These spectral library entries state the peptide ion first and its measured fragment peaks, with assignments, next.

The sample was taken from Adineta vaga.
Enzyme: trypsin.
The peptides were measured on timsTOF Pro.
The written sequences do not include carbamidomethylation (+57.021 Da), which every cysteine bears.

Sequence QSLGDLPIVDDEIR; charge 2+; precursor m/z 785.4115
286.1397; 6 <internal LGD>,
311.1714; 4 <b(3)-H2O>,
312.1579; 3 <b(3)-NH3>,
329.1824; 4 <b(3)>,
332.1098; 2,
368.1931; 2 <b(4)-H2O>,
369.1776; 4 <b(4)-NH3>,
373.1396; 2,
386.2063; 2 <b(4)>,
417.2442; 3 <y(3)>,
438.1988; 3,
451.2233; 2,
455.2285; 2,
465.2107; 3,
466.1980; 2,
483.2188; 8 <b(5)-H2O>,
484.2055; 27 <b(5)-NH3>,
485.2530; 3,
501.2285; 9 <b(5)>,
503.2846; 2,
504.2443; 2,
532.2347; 2,
532.2725; 8 <y(4)>,
535.2953; 2 <y(9)^2>,
540.2665; 2 <internal PIVDD>,
546.2453; 2,
551.2729; 2,
554.2850; 2,
568.2965; 5,
579.2773; 5,
586.3203; 4 <a(6)>,
596.3050; 9 <b(6)-H2O>,
597.2858; 10 <b(6)-NH3>,
614.3148; 10 <b(6)>,
633.2909; 2,
647.3037; 11 <y(5)>,
675.3259; 2,
679.3369; 2,
717.3297; 2,
735.3809; 3,
746.3657; 17 <y(6)>,
761.3225; 2,
762.3459; 5,
767.4045; 2,
767.8871; 2,
782.4052; 2,
793.3840; 11,
823.4471; 3,
859.4538; 6 <y(7)>,
863.4315; 4,
892.4545; 9,
901.4581; 3,
904.4255; 2,
916.5148; 2,
919.4634; 2,
920.4999; 5,
938.4781; 2,
956.5064; 100 <y(8)>,
976.5168; 2,
999.5488; 2,
1002.5175; 3,
1034.5388; 4,
1039.5189; 6,
1066.5752; 2,
1069.5880; 15 <y(9)>,
1075.5179; 2,
1126.5524; 7,
1184.6146; 6 <y(10)>,
1185.5016; 2,
1220.5853; 2,
1222.5704; 3,
1240.5900; 2,
1241.6357; 16 <y(11)>,
1278.5603; 2,
1297.5929; 4,
1336.6060; 2,
1340.6210; 2,
1350.7161; 2,
1354.6097; 5,
1354.7184; 9 <y(12)>,
1371.6356; 3,
1440.7566; 2,
1506.6979; 3,
1523.6910; 11,
1528.6770; 2,
1534.8027; 4,
1537.7124; 3,
1549.7235; 5,
1550.6333; 2,
1551.8051; 54,
1555.7220; 2,
1568.6713; 3,
1568.8042; 37,
1570.6793; 3,
1570.7451; 15,
1573.6519; 5,
3108.5576; 3,
3917.0808; 3,
3935.1274; 4,
5000.0000; 32
Match confidence: very high